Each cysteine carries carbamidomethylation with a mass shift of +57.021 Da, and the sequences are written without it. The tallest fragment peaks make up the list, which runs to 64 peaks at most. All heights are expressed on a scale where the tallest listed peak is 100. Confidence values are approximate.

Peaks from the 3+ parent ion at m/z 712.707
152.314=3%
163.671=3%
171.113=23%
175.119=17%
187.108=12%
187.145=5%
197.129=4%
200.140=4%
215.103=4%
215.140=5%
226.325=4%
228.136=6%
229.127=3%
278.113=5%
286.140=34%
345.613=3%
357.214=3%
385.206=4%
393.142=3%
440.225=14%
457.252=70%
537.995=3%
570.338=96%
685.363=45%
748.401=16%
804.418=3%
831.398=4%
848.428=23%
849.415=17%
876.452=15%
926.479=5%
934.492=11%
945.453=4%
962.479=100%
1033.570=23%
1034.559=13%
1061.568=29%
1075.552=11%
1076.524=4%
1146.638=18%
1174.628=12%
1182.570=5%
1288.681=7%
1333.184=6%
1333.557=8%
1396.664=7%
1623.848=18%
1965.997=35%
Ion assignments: no ion series assigned
Peptide candidates: unassigned
Precursor neutral mass: 2135.099 Da

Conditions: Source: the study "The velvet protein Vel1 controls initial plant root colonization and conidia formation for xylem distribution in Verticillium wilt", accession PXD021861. The sample originates from Verticillium dahliae JR2. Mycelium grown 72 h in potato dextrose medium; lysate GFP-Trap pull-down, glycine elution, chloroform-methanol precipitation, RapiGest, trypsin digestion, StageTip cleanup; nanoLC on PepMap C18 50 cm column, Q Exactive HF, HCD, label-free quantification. Sample conditions: strain: JR2; material: mycelium; medium: potato dextrose medium; time: 72 h growth; extract: GFP-Trap affinity pull-down. Digestion of the proteins employed trypsin. The experiment used Q Exactive HF as its mass spectrometer. The software merged each recognised isotope cluster into one peak at charge 1.